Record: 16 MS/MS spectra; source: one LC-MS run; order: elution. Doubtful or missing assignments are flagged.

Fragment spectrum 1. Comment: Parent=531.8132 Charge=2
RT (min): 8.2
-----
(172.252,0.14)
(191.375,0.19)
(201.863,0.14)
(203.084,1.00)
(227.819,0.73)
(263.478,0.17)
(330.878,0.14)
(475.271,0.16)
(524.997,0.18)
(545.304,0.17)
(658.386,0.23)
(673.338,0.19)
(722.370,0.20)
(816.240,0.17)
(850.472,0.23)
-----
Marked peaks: y7 at 850.472, y6 at 722.370, y8++ at 475.271
Candidate: LVKVEYSPK
Conf.: highly likely
Calculated monoisotopic mass: 1061.6121 Da; Precursor mass error: -0.2 ppm

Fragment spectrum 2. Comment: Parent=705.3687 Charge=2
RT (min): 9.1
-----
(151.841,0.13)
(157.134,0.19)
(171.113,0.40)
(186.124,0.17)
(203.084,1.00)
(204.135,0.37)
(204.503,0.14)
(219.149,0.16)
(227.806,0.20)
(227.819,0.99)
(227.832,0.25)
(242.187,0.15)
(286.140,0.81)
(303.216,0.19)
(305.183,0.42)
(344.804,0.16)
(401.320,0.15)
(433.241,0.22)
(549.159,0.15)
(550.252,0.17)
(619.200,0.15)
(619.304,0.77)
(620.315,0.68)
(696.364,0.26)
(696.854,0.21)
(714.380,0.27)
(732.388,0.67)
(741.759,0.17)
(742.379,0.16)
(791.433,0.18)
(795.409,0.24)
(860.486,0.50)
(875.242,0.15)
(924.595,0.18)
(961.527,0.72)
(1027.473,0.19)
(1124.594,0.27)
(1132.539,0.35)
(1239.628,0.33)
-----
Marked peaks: b3 at 286.140, y6 at 619.304, y9 at 961.527, y11++ at 620.315, y7 at 732.388, y8 at 860.486, y3 at 305.183, b2 at 171.113, y2 at 204.135, y11 at 1239.628, y10 at 1124.594, y7-H2O at 714.380, parent-H2O++ at 696.364, y4 at 433.241, parent-NH3++ at 696.854, b7 at 791.433, y2-H2O at 186.124, b5 at 550.252, internal KL at 242.187
Candidate: GIDYTKLGEQTGK
Conf.: almost certain
Calculated monoisotopic mass: 1408.7198 Da; Precursor mass error: +2.2 ppm

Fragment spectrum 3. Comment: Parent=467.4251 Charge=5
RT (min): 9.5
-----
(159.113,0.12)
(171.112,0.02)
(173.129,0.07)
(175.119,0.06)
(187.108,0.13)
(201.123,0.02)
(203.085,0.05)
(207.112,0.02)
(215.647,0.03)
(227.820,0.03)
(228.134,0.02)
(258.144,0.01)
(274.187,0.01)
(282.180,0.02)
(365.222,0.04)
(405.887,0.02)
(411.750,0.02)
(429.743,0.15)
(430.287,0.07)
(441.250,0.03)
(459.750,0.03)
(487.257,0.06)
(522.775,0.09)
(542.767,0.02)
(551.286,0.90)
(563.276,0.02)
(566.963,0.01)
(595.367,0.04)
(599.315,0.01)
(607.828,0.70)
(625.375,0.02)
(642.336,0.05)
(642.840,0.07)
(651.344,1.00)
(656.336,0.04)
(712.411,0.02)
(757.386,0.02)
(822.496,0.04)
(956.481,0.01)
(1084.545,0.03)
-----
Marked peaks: y1 at 175.119, b2 at 203.085, y8++ at 441.250, y5 at 625.375, y2 at 274.187
Candidate: MAYTLHKDDDDFGQAHTLVR
Conf.: highly likely
Calculated monoisotopic mass: 2332.0906 Da; Precursor mass error: -0.6 ppm

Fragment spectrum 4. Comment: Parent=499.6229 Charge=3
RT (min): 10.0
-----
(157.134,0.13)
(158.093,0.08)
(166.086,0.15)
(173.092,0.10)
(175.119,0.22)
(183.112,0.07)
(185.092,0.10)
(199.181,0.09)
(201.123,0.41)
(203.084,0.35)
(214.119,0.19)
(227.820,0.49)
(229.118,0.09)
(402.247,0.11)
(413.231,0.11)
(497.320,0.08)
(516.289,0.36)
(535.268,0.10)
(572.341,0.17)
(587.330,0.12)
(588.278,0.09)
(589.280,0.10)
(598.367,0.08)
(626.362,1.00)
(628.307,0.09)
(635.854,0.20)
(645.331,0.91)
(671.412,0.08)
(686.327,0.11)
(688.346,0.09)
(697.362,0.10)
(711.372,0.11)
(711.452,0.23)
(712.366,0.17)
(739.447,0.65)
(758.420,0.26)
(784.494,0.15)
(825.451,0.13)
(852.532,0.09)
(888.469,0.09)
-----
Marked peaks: b6 at 626.362, y5 at 645.331, b7 at 739.447, y4 at 516.289, y6 at 758.420, a7 at 711.452, y1 at 175.119, y3 at 402.247, y5-NH3 at 628.307, b8 at 852.532, y1-NH3 at 158.093, a6 at 598.367, b5 at 497.320
Candidate: IRAVGELIENQVR
Conf.: almost certain
Calculated monoisotopic mass: 1495.8471 Da; Precursor mass error: -0.1 ppm

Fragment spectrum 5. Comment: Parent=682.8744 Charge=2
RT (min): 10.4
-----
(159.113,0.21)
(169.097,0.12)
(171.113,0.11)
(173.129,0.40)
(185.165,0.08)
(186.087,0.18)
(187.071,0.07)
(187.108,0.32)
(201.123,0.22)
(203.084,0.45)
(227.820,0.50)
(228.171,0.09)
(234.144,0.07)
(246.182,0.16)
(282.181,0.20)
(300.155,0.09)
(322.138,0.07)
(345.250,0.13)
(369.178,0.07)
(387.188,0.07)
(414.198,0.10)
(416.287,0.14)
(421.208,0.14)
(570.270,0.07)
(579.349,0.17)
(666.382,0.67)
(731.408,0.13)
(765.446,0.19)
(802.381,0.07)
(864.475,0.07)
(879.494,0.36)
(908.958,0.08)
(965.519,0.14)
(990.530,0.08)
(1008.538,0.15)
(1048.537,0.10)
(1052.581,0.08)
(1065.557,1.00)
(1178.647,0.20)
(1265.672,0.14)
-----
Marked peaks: y10 at 1065.557, y6 at 666.382, internal SL-CO at 173.129, y8 at 879.494, b2 at 187.108, internal SL at 201.123, a2 at 159.113, y11 at 1178.647, b3-H2O at 282.181, y7 at 765.446, y5 at 579.349, y2 at 246.182, y9 at 1008.538, y12 at 1265.672, internal VSYA at 421.208, y4 at 416.287, y3 at 345.250, b2-H2O at 169.097, internal LG at 171.113, internal LGEN at 414.198, y10-NH3 at 1048.537, y2-H2O at 228.171, internal LGE at 300.155, y9-H2O at 990.530, internal GE at 187.071, internal SYA at 322.138, internal SLGE at 387.188
Candidate: VSLGENVSYAVVK
Conf.: almost certain
Calculated monoisotopic mass: 1363.7347 Da; Precursor mass error: -0.4 ppm

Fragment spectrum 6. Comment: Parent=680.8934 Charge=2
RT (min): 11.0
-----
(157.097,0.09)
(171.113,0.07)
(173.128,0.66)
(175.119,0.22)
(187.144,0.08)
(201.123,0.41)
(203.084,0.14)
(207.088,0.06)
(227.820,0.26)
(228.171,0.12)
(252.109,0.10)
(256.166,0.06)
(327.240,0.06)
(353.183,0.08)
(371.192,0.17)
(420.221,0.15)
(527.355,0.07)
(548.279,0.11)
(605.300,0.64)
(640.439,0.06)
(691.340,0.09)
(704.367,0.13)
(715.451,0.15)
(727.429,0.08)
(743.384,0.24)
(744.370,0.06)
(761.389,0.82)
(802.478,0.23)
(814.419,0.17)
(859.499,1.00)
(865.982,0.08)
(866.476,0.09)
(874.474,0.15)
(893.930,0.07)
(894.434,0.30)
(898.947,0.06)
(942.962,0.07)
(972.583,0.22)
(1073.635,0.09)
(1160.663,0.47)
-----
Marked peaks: y9 at 859.499, a2 at 173.128, y12 at 1160.663, b2 at 201.123, y8 at 802.478, y10 at 972.583, y1 at 175.119, b4-H2O at 371.192, y7 at 715.451, y11 at 1073.635, internal IG at 171.113
Candidate: TVSTIGSGALSIVR
Conf.: almost certain
Calculated monoisotopic mass: 1359.7722 Da; Precursor mass error: +0.1 ppm
Probably mixed in: VKVTVLGEKELAAGGYGGLIGVGQGSTR, 4+, precursor 679.88. Ions: b2 at 228.171, b3 at 327.240, y4 at 420.221, b5 at 527.355, y5 at 548.279, y6 at 605.300, b6 at 640.439, y7 at 704.367, y8 at 761.389, y9 at 874.474

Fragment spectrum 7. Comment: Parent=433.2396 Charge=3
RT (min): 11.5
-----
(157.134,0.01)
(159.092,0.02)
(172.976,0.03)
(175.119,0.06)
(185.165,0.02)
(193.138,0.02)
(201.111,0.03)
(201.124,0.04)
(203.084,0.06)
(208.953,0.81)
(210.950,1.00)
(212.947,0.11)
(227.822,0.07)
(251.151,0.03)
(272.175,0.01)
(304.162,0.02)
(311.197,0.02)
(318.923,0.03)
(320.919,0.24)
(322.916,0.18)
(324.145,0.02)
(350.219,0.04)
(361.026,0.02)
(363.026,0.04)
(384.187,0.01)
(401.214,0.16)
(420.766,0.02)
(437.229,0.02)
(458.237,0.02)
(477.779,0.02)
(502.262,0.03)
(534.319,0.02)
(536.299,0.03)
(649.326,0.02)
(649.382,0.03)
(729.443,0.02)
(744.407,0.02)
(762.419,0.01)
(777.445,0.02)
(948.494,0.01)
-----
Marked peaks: y3 at 401.214, y1 at 175.119, b3 at 350.219, b4 at 536.299, y3++ at 201.111, b5 at 649.382, y4 at 502.262, y2 at 304.162, W immonium at 159.092, a2 at 185.165, y5 at 649.326, y6-H2O at 744.407, y7 at 948.494, y6 at 762.419, y3-NH3 at 384.187
Candidate: VLHWLFTPER
Conf.: almost certain
Calculated monoisotopic mass: 1296.6979 Da; Precursor mass error: -0.7 ppm

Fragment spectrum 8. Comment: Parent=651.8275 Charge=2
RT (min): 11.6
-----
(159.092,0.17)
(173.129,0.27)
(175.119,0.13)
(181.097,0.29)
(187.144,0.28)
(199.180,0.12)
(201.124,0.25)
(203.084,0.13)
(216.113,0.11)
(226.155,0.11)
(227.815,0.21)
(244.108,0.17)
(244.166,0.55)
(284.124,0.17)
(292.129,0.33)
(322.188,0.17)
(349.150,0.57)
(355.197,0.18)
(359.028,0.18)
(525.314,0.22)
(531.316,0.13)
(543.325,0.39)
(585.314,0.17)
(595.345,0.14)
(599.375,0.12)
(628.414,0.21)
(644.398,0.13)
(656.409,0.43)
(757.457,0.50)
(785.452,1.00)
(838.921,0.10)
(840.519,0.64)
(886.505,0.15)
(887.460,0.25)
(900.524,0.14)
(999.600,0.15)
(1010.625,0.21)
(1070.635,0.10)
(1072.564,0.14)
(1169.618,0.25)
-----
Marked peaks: y8 at 887.460, W immonium at 159.092, b2 at 244.108, a2 at 216.113
Candidate: GWATPWTVGAEK
Conf.: about even

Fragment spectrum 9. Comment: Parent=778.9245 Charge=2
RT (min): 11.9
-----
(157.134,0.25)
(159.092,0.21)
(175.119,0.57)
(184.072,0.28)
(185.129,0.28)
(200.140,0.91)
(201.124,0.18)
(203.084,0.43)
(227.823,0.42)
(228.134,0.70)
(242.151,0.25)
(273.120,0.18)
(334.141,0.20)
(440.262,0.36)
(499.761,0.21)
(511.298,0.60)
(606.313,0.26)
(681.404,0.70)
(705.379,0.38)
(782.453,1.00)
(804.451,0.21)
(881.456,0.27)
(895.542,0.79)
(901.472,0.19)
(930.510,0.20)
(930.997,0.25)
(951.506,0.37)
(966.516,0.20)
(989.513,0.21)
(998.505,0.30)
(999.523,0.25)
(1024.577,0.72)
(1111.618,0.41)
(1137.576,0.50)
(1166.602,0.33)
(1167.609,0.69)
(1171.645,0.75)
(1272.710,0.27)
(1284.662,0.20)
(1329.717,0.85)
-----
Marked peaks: y8 at 782.453, a2 at 200.140, y13 at 1329.717, y9 at 895.542, y11 at 1171.645, y10 at 1024.577, y7 at 681.404, b2 at 228.134, y5 at 511.298, y1 at 175.119, y4 at 440.262, internal IA at 185.129, internal GIA at 242.151, internal IA-CO at 157.134
Candidate: NLGTFELTGIAPAPR
Conf.: almost certain
Calculated monoisotopic mass: 1555.8358 Da; Precursor mass error: -0.9 ppm
Probably mixed in: GSGAFGEFVVTGDVSK, 2+, precursor 778.88. Ions: b4 at 273.120, y6 at 606.313, y7 at 705.379, y8 at 804.451, y11 at 1137.576

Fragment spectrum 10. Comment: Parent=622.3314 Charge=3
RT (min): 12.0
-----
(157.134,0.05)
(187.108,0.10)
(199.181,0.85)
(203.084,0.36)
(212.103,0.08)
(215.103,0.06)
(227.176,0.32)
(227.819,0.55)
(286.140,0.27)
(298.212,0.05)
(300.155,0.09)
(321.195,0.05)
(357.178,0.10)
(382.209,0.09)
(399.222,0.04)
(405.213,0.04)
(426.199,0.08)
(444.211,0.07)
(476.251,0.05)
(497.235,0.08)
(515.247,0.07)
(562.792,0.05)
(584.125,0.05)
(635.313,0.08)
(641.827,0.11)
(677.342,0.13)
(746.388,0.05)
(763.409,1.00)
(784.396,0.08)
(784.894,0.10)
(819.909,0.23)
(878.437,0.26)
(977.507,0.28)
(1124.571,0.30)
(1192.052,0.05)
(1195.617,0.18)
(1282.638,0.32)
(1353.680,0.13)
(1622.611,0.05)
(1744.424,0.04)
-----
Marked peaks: y6 at 763.409, a2 at 199.181, b2 at 227.176, y11 at 1282.638, y9 at 1124.571, y8 at 977.507, internal ADV at 286.140, y7 at 878.437, y15++ at 819.909, y10 at 1195.617, y12++ at 677.342, y12 at 1353.680, y11++ at 641.827, y14++ M+1 at 784.894, internal ADVA at 357.178, internal DV-CO at 187.108, internal LAD at 300.155, y6++ at 382.209, y14++ at 784.396, internal DV at 215.103, y9++ at 562.792, b3 at 298.212, y6-NH3 at 746.388, internal LADV at 399.222, internal SAFV at 405.213
Candidate: LLADVASAFVDPYREAK
Conf.: almost certain
Calculated monoisotopic mass: 1863.9731 Da; Precursor mass error: -0.4 ppm

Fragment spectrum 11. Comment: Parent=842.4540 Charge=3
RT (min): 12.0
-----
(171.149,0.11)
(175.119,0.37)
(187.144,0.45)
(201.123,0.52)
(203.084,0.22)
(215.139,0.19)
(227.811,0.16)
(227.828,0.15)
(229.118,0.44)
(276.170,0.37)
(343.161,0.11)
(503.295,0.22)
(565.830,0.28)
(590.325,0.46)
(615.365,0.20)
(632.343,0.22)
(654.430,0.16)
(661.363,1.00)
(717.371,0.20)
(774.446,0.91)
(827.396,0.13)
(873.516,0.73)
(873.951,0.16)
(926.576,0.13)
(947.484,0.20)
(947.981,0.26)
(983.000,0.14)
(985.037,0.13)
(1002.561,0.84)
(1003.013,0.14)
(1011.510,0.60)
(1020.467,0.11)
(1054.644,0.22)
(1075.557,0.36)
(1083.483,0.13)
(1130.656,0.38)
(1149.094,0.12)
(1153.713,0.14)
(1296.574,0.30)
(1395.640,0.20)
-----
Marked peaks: a2 at 187.144, y1 at 175.119, y10 at 1054.644, b2 at 215.139, y6 at 654.430, y11 at 1153.713, y9 at 926.576, y18++ at 985.037
Candidate: TLNDLEDDETLLVQSGKPVAVLR
Conf.: highly likely
Calculated monoisotopic mass: 2524.3384 Da; Precursor mass error: +0.7 ppm

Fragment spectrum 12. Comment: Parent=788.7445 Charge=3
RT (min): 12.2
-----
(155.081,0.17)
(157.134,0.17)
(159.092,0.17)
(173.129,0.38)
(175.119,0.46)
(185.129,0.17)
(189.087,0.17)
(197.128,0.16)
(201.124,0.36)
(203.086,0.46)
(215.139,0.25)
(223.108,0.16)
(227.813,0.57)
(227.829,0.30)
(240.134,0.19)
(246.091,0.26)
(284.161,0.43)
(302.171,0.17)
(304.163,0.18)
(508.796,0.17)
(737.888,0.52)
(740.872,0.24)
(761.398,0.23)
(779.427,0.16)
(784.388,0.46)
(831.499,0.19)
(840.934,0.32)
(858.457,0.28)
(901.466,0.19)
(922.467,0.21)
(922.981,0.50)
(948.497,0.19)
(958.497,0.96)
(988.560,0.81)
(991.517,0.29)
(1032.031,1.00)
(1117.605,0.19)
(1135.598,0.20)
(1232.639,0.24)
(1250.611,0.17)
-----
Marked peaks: y18++ at 1032.031, y17++ at 958.497, y13++ at 737.888, y16++ at 922.981, y1 at 175.119, b3-H2O at 284.161, y15++ at 858.457, y8 at 922.467, b3 at 302.171, b2 at 189.087
Candidate: TSLFAEQLPLRADGYLEVEGR
Conf.: highly likely
Calculated monoisotopic mass: 2363.2121 Da; Precursor mass error: -0.2 ppm

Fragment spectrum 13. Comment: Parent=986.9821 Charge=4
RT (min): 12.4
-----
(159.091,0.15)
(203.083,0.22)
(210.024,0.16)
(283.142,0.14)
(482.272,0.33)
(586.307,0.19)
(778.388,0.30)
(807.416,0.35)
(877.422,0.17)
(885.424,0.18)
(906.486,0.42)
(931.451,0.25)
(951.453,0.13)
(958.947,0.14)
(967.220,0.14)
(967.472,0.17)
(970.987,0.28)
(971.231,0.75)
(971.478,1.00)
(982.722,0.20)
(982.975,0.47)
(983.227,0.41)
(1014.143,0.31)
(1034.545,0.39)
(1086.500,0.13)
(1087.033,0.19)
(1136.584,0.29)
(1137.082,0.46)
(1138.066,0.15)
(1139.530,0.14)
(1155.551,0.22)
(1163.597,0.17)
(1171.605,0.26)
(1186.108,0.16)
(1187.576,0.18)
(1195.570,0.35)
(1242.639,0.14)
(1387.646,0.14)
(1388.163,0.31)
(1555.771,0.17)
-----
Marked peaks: parent-NH3++++ M+1 at 982.975, y8 at 906.486, parent-NH3++++ M+2 at 983.227, y9 at 1034.545, y7 at 807.416, b20++ at 1195.570, b4 at 482.272, y14++ at 778.388, y10 at 1171.605, parent-NH3++++ at 982.722, y10++ at 586.307, b15++ at 885.424, y14 at 1555.771, W immonium at 159.091, b24++ at 1387.646, y11 at 1242.639, b18-H2O++ at 1086.500
Candidate: RLPDSGLRSPNM[Oxidation]QWDFWSLSPESAHQVAYLMGPR
Conf.: highly likely
Calculated monoisotopic mass: 3943.8886 Da; Precursor mass error: +2.7 ppm

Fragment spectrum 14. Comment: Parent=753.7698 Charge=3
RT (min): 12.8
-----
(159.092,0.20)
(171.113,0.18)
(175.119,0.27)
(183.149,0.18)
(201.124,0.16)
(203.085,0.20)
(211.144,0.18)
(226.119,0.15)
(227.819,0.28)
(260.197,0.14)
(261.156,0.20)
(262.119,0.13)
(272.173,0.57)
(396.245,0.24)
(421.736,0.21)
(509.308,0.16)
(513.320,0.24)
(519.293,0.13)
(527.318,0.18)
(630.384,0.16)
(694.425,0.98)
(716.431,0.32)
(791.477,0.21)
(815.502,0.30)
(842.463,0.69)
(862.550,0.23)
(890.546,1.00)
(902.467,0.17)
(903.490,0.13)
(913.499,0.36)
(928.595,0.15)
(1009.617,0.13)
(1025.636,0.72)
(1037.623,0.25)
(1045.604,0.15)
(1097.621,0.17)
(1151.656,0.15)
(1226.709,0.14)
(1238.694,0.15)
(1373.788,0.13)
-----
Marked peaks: y8 at 842.463, y9 at 913.499, y8++ at 421.736, b2 at 171.113, b6 at 527.318, y11 at 1097.621, b6-H2O at 509.308, y2-NH3 at 201.124, y6 at 630.384, internal PGA at 226.119, b12-H2O at 1045.604
Candidate: IGTVGVPLPGATVAIAPDGEILAK
Conf.: highly likely
Calculated monoisotopic mass: 2258.2886 Da; Precursor mass error: -0.4 ppm

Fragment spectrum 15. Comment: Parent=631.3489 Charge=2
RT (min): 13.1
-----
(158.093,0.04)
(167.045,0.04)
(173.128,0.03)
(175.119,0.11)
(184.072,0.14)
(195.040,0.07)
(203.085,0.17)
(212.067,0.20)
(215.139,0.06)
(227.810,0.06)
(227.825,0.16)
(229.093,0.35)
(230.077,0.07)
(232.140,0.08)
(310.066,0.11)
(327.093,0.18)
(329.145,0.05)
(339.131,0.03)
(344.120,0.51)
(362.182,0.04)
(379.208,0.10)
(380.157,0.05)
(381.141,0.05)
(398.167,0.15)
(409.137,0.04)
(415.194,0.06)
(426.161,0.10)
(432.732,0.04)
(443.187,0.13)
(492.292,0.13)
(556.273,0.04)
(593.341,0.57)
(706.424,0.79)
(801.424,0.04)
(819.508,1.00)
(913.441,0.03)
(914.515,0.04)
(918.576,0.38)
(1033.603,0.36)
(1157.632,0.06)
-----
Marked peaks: y7 at 819.508, y6 at 706.424, y5 at 593.341, b3 at 344.120, y8 at 918.576, y9 at 1033.603, b2 at 229.093, b2-NH3 at 212.067, b3-NH3 at 327.093, b4 at 443.187, y4 at 492.292, y1 at 175.119, b4-NH3 at 426.161, y3 at 379.208, y2 at 232.140, internal ND at 230.077, a4 at 415.194, internal LT at 215.139, internal NDV at 329.145, b5 at 556.273, y3-NH3 at 362.182, y1-NH3 at 158.093
Candidate: NNDVLLTLFGR
Conf.: almost certain
Calculated monoisotopic mass: 1260.6826 Da; Precursor mass error: +0.5 ppm

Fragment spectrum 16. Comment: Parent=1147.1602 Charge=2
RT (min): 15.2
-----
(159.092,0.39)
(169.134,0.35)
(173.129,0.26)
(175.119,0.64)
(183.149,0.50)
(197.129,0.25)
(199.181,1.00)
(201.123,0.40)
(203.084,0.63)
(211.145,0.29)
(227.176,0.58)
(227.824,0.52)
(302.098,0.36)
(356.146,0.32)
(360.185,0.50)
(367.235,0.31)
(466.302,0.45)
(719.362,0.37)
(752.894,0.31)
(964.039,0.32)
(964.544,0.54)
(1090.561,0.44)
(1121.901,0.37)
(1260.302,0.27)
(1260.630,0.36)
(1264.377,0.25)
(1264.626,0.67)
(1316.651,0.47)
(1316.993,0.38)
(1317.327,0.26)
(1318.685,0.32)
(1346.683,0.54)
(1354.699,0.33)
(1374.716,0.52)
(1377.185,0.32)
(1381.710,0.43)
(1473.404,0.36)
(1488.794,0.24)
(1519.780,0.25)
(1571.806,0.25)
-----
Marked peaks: y18++ M+1 at 964.544, y12 at 1374.716, b5 at 466.302, W immonium at 159.092, y11-NH3 at 1260.630, a2 at 169.134, y18++ at 964.039, b4 at 367.235, b2 at 197.129
Candidate: VPLGVVAGILPWNSPLMIAAFK
Conf.: about even

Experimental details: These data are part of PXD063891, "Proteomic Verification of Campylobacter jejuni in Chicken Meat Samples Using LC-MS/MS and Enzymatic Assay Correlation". Protease: trypsin. Spectra were acquired on Orbitrap Exploris 240.